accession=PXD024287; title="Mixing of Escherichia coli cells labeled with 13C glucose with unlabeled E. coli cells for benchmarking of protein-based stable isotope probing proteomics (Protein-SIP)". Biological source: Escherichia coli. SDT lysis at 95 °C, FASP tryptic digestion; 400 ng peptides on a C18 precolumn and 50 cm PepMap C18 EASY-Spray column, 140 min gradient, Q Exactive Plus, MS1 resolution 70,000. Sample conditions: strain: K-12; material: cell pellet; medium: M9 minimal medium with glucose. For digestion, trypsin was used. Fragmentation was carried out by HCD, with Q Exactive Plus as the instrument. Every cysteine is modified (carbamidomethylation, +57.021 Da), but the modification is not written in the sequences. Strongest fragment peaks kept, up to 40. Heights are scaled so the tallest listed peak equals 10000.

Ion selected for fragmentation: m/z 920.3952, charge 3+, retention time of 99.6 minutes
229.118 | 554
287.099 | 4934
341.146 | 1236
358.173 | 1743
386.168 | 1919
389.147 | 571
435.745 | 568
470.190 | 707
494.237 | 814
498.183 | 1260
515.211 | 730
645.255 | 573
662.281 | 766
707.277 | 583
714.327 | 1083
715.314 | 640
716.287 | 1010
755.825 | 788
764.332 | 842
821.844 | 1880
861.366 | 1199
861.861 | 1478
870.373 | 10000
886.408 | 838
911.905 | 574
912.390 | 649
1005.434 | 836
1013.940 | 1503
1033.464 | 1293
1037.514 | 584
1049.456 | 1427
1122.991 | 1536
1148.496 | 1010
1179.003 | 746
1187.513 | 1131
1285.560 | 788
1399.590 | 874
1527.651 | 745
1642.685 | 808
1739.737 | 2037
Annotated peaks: 494.237 (y4) | 714.327 (y6 +GY) | 886.408 (y8 +TA) | 1033.464 (y9 +F) | 1148.496 (y10 +D) | 1285.560 (y11 +H) | 1399.590 (y12 +N) | 1527.651 (y13 +Q) | 764.332 (y13^2) | 1642.685 (y14 +N(deam)) | 821.844 (y14^2) | 1739.737 (y15 +P) | 870.373 (y15^2) | 1013.940 (y17^2 +WT) | 1049.456 (y18^2 +A) | 1122.991 (y19^2 +F) | 1187.513 (y20^2 +E) | 287.099 (b3 +DGN) | 386.168 (b4 +V) | 515.211 (b5 +E) | 662.281 (b6 +F) | 755.825 (y13-NH3^2) | 861.366 (y15-H2O^2) | 861.861 (y15-NH3^2) | 911.905 (y16-H2O^2) | 912.390 (y16-NH3^2) | 1005.434 (y17-NH3^2) | 1179.003 (y20-NH3^2) | 498.183 (b5-NH3) | 645.255 (b6-NH3) | 715.314 (b7-H2O) | 716.287 (b7-NH3) | 358.173 (a4) | 229.118 (internal VE) | 341.146 (internal PN(deam)Q) | 707.277 (internal PN(deam)QNHD)
Leading candidate: DGNVEFAWTPN(deam)QNHDFTAGYGFDR [good]
Calculated monoisotopic mass: 2758.1684 Da
Share of listed intensity explained: 95%
Bond coverage: 15 of 23
Protein: Colicin I receptor (cirA, P17315)
Residues: 236-259
Observed mass: 2758.164 Da